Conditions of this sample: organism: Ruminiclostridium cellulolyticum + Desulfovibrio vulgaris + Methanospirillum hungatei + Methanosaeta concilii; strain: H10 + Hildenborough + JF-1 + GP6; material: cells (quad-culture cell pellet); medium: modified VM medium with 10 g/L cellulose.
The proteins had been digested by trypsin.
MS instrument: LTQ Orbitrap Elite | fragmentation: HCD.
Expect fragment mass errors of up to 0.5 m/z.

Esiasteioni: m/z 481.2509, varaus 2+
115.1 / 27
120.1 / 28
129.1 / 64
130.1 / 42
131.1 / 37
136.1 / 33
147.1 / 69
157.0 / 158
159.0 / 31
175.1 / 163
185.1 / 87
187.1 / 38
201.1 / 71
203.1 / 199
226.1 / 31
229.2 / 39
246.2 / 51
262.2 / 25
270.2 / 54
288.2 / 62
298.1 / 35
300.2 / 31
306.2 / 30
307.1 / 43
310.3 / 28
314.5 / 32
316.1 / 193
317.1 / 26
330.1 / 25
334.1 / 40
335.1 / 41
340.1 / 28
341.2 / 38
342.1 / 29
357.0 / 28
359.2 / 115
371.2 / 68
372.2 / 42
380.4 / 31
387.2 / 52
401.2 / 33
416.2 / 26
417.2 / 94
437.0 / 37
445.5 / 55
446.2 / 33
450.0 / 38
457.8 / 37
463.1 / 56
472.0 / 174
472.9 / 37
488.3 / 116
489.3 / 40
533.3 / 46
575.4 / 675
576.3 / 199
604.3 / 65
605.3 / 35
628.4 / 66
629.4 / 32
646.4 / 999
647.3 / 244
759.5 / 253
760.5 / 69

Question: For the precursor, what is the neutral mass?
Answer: The calculation (m/z − 1.00728) × 2 returns 960.487 Da.

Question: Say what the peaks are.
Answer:
  157.0 y1-H2O
  175.1 y1 or a2
  185.1 b2-H2O
  203.1 b2
  229.2 y2-NH3
  246.2 y2
  298.1 b3-H2O
  316.1 b3
  359.2 y3
  387.2 b4
  446.2 a5
  488.3 y4
  489.3 y4 iso1
  575.4 y5
  576.3 y5 iso1
  628.4 y6-H2O
  646.4 y6
  647.3 y6 iso1
  759.5 y7
  760.5 y7 iso1

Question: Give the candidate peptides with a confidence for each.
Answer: SDIASEIAR 99%

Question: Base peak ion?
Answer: The peak at m/z 646.4 is the ion y6, which here means the last 6 residues (ASEIAR), charge 1+.